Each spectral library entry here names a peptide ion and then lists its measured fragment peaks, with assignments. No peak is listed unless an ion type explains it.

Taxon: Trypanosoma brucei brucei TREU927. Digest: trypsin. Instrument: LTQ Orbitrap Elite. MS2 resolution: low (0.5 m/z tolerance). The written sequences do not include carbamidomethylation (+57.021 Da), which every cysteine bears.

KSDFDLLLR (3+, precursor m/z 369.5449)
	(175.2 26) y1
	(201.1 16) y3++
	(258.0 19) y4++
	(270.2 71) y2-H2O
	(288.2 72) y2
	(297.1 21) b5++
	(401.3 100) y3
	(410.3 38) b7++
	(466.8 12) b8++
	(514.5 8) y4
	(593.4 44) b5
	(594.4 8) b5 isotope
	(706.3 31) b6
Confidence in the match: high, 99%

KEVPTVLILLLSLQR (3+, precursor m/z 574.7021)
	(286.2 5) y2-NH3
	(303.2 17) y2
	(357.3 9) b3
	(416.2 44) y3
	(417.3 13) y3 isotope
	(421.9 7) y7++
	(440.9 17) b8++
	(485.2 24) y4-H2O
	(497.6 34) b9++
	(503.3 100) y4
	(504.4 11) y4 isotope
	(553.7 54) b10++
	(599.5 6) y5-NH3
	(601.5 13) b11-H2O++
	(610.6 36) b11++
	(616.5 51) y5
	(617.4 6) y5 isotope
	(645.1 23) b12-H2O++
	(654.3 41) b12++ or b6
	(701.4 22) b13-H2O++
	(710.8 13) b13++
	(729.6 17) y6
	(767.5 16) b7
	(774.9 15) b14++
	(842.6 6) y7
	(880.7 9) b8
	(993.7 11) b9
	(1106.7 6) b10
Confidence in the match: high, 99%